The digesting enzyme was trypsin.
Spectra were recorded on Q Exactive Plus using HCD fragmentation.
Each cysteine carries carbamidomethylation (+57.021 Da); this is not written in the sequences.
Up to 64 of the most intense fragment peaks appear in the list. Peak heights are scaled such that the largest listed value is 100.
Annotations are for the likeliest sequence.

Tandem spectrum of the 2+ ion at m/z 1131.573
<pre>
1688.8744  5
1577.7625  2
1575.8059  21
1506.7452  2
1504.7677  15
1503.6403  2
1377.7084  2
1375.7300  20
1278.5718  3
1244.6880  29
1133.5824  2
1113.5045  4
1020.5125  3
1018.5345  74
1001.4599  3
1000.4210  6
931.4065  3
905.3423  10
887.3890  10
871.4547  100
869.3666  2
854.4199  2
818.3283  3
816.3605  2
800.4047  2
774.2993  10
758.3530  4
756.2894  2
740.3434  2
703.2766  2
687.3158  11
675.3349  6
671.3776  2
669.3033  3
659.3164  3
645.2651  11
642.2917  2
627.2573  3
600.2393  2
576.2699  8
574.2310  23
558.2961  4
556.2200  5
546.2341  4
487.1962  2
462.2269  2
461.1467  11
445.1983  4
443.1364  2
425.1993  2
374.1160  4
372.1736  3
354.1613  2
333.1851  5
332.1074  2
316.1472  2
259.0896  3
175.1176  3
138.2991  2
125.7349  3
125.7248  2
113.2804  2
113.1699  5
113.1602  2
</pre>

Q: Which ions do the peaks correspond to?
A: 871.4547 is y8 | 1244.6880 is y11 | 574.2310 is b5 | 1575.8059 is y14 | 1375.7300 is y12 | 1504.7677 is y13 | 461.1467 is internal-SDEE | 687.3158 is b6 | 887.3890 is b8 | 576.2699 is y5 | 1000.4210 is b9-H2O | 675.3349 is y6 | 1688.8744 is y15 | 333.1851 is y3 | 556.2200 is b5-H2O | 1113.5045 is b10-H2O | 758.3530 is b7 | 374.1160 is internal-DEE | 445.1983 is y4-NH3 | 546.2341 is a5 | 175.1176 is y1 | 372.1736 is internal-EEI | 669.3033 is b6-H2O | 659.3164 is a6 | 259.0896 is internal-EE | 332.1074 is internal-SDE | 462.2269 is y4 | 316.1472 is b3 | 487.1962 is internal-DEEI | 354.1613 is internal-EEI-H2O | 740.3434 is b7-H2O

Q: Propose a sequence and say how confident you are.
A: ISDEEIAEMLLFPVVNESAR (confidence 99%)

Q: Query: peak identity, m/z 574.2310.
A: The identity of the m/z 574.2310 peak is b5: the first 5 residues (ISDEE), charge 1+.